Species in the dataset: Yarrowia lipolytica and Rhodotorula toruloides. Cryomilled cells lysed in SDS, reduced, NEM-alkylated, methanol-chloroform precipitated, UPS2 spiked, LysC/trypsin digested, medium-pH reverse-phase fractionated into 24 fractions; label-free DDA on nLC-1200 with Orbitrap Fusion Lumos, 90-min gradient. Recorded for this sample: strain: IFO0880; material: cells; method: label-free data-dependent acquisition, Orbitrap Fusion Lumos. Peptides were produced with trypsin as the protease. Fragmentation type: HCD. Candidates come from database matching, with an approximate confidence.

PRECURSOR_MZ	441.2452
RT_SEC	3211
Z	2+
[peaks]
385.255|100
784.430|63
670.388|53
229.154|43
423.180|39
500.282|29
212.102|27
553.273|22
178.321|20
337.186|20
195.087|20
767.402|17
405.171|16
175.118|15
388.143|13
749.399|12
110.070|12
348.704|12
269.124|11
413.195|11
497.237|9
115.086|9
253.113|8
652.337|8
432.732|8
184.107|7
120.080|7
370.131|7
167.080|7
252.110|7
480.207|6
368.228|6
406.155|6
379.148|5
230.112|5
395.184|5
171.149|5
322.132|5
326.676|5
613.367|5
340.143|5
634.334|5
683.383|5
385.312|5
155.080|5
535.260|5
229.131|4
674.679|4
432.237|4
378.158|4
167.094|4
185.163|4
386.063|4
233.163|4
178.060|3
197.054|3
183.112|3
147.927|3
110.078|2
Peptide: GPGPALVDR
Confidence: 0.50
Next best: PGGPALVDR - 0.20; anything else - 0.30
Observed mass: 880.476 Da
Assignments for the leading candidate: 155.080 b2, 175.118 y1, 184.107 a3, 212.102 b3, 432.237 p-H2O^2, 432.732 p-NH3^2, 670.388 y6